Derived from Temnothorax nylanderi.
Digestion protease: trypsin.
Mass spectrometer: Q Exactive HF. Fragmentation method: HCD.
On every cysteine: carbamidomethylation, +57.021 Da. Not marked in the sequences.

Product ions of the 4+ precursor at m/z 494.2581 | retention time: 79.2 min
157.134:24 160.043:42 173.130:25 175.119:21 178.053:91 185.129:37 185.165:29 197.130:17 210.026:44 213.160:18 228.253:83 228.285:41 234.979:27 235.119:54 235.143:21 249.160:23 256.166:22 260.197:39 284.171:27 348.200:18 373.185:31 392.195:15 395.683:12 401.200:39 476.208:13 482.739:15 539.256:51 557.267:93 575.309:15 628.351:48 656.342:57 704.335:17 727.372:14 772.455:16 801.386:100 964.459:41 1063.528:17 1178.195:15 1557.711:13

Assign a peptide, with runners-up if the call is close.
RSEPSVAAIVYPFTGDHK - 0.99

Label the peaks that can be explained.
[(256.166, "int. AAI"), (284.171, "y2+"), (373.185, "b3+"), (392.195, "y7-H2O++"), (401.200, "y7++"), (482.739, "y8++"), (539.256, "b5-H2O+"), (557.267, "b5+"), (656.342, "b6+"), (704.335, "y6+"), (727.372, "b7+"), (801.386, "y7+"), (964.459, "y8+"), (1063.528, "y9+")]